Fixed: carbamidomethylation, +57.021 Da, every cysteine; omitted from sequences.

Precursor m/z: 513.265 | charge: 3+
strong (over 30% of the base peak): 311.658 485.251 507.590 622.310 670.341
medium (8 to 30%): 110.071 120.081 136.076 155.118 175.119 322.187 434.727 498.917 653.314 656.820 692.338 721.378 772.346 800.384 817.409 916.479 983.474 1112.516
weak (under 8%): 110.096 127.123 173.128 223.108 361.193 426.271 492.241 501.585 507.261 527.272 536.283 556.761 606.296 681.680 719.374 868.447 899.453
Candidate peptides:
1) [Delta:H(2)C(2)]-KATVEDFVHYFR, 0.90
Modified residues: an acetaldehyde adduct on the N-terminus
Backbone bonds with an ion: 11 of 11
Species: Caenorhabditis elegans
Measured neutral mass: 1536.773 Da
Fragment annotation: 110.071 H immonium, 120.081 F immonium, 127.123 a1, 136.076 Y immonium, 155.118 b1, 175.119 y1, 311.658 y4++, 322.187 y2, 361.193 y5++, 426.271 b4, 434.727 y6++, 485.251 y3, 492.241 y7++, 507.261 precursor-H2O+++, 507.590 precursor-NH3+++, 527.272 b9++, 556.761 y8++, 606.296 y9++, 622.310 y4, 653.314 b6-NH3, 656.820 y10++, 670.341 b6, 692.338 y11++, 721.378 y5, 800.384 b7-NH3, 817.409 b7, 868.447 y6, 899.453 b8-NH3, 916.479 b8, 983.474 y7, 1112.516 y8

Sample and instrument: Source species: Caenorhabditis elegans. The study asks how the C. elegans dosage compensation condensin IDC is recruited to the X chromosomes and identifies SDC-3 as an adaptor binding the DPY-27 elbow. Purified recombinant condensin IDC subcomplexes and SDC-3 fragments were cross-linked with BS3 and analysed by cross-linking mass spectrometry to support cryo-EM structural modelling. Sample conditions: treatment: BS3 cross-linking; dose: 0.5 mM BS3; extract: in-gel trypsin digest of cross-linked bands. Digestion was done with trypsin. Tandem mass spectra were obtained on Orbitrap Ascend.